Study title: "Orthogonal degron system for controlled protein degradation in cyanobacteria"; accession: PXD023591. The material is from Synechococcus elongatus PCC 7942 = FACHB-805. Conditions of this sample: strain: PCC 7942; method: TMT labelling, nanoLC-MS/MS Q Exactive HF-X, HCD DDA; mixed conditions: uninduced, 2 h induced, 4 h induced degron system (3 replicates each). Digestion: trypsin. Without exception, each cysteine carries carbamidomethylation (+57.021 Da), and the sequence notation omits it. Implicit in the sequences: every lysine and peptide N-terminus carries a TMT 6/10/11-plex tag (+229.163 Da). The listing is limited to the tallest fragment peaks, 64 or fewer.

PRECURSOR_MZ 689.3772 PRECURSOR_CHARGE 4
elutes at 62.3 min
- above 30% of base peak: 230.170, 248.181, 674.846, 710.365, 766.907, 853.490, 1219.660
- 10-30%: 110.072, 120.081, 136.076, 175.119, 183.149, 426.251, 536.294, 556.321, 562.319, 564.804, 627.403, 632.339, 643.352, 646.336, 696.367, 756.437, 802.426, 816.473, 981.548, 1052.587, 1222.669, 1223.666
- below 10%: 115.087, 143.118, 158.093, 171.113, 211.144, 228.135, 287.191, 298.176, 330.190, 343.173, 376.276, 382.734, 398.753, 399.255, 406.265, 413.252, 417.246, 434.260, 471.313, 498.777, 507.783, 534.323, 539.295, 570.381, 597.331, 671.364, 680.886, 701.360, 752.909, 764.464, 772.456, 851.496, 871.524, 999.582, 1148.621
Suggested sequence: AAVVGHSYGGYGALAVAGAPLSPVNAR
How sure: 0.99
Modifications: only the fixed ones
Molecular formula: C121[13C]4H197N34[15N]O35
Mass error: -0.7 ppm
Explained intensity: 71%
Species: Synechococcus elongatus
Interpreted peaks:
ion	m/z
y1 +R	175.119
y5	556.321
y6 +S	643.352
y7 +L	756.437
y8 +P	853.490
y10 +GA	981.548
y11 +A	1052.587
b3 +AAV	471.313
b4 +V	570.381
b5 +G	627.403
b6 +H	764.464
b6^2+	382.734
b7 +S	851.496
b7^2+	426.251
b8^2+ +Y	507.783
b9^2+ +G	536.294
b10^2+ +G	564.804
b11^2+ +Y	646.336
b12^2+ +G	674.846
b13^2+ +A	710.365
b14^2+ +L	766.907
b15^2+ +A	802.426
b23^2+	1148.621
y1-NH3	158.093
y3-NH3	343.173
y5-NH3	539.295
b7-H2O^2+	417.246
b8-H2O^2+	498.777
b13-H2O^2+	701.360
int AV-CO	143.118
int AV	171.113
int PL-CO	183.149
int PL	211.144
int VAG	228.135
int PLS	298.176
imm. H	110.072
imm. Y	136.076
whole tag	230.170
Further peaks fit a co-eluting peptide: GFQPLVQGFR (2+), giving b2 434.260, b3 562.319, b5 772.456, y7 816.473, b6 871.524, b7 999.582